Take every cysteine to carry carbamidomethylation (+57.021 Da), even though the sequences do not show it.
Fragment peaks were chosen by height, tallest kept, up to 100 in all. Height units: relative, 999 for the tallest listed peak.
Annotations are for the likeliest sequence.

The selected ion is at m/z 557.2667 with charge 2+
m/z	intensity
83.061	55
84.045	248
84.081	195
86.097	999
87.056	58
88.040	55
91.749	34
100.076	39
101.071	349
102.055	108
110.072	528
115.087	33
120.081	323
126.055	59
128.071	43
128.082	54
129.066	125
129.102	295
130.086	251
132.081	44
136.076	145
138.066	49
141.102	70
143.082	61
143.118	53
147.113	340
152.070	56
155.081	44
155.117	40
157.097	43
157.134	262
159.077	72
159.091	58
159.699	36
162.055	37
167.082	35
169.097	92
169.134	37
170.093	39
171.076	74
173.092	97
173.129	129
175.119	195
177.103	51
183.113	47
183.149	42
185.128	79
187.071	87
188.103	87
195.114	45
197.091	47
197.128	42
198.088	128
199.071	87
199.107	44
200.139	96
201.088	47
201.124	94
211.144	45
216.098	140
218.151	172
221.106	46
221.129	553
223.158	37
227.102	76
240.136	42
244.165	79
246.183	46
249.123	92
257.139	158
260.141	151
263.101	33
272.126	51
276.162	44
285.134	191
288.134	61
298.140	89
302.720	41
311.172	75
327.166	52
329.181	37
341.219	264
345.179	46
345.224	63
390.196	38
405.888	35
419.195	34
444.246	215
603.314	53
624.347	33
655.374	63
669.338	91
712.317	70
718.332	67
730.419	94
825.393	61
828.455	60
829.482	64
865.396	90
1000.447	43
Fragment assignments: y1+ +K at 147.113 | y3+ +NE at 390.196 | y5+ +VN at 603.314 | y6+ +D at 718.332 | y7+ +F at 865.396 | b2+ +TF at 249.123 | y1-H2O+ at 129.102 | y1-NH3+ at 130.086 | a2+ at 221.129 | immonium E-H2O at 84.045 | immonium K-NH3 at 84.081 | immonium N at 87.056 | immonium D at 88.040 | immonium E at 102.055 | immonium F at 120.081
ID: TFFDVNNEK, probability 0.95
Molecular formula: C50H72N12O17
Calculated mass: 1112.5138 Da
Precursor error: +4.5 ppm
Explained intensity: 26%
Backbone bonds with an ion: 5 of 8
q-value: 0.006
Protein's organism: Caenorhabditis elegans
Observed mass: 1112.519 Da
Residues whose order the peaks leave open: T1-F2, V5-N6, N7-E8

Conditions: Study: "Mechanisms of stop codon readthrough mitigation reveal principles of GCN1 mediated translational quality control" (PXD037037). The study's record names Caenorhabditis elegans and Homo sapiens. Proteins were proteolysed with trypsin. Spectra were recorded on Q Exactive HF using HCD fragmentation.